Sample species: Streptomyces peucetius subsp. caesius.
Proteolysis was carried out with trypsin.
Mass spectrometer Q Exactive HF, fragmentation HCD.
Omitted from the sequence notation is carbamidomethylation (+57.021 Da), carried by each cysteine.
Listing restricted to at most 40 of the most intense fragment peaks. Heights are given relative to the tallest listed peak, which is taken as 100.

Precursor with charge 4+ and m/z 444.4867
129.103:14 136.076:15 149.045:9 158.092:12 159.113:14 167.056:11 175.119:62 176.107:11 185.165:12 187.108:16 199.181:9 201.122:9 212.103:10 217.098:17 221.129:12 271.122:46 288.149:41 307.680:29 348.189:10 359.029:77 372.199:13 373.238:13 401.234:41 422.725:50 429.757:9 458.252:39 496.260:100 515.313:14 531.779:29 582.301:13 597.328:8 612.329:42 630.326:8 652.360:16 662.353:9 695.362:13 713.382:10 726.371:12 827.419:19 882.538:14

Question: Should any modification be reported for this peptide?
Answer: The answer is no.

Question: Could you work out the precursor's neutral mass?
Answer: A neutral mass of 1773.918 Da follows from (m/z − 1.00728) × 4.

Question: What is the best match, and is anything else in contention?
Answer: MRLPNTAFTERPWR
Confidence: high

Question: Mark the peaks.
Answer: 175.119: y1, 458.252: y3, 307.680: y4 2+, 372.199: y5 2+, 422.725: y6 2+, 496.260: y7 2+, 531.779: y8 2+, 582.301: y9 2+, 288.149: b2, 401.234: b3, 201.122: b3 2+, 612.329: b5, 713.382: b6, 158.092: y1-NH3, 597.328: y4-NH3, 726.371: y5-NH3, 827.419: y6-NH3, 271.122: b2-NH3, 695.362: b6-H2O, 348.189: b6-H2O 2+, 373.238: a3, 212.103: PN internal

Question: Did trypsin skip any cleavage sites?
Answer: The peptide has 1, after R2.

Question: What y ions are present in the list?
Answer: y1, y3, y4, y5, y6, y7, y8 and y9.

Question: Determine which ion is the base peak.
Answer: The peak at m/z 496.260 is assigned to y7 2+, which represents the last 7 residues (FTERPWR), charge 2+.

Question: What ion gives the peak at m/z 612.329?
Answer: The signal at m/z 612.329 corresponds to b5, namely the first 5 residues (MRLPN), charge 1+.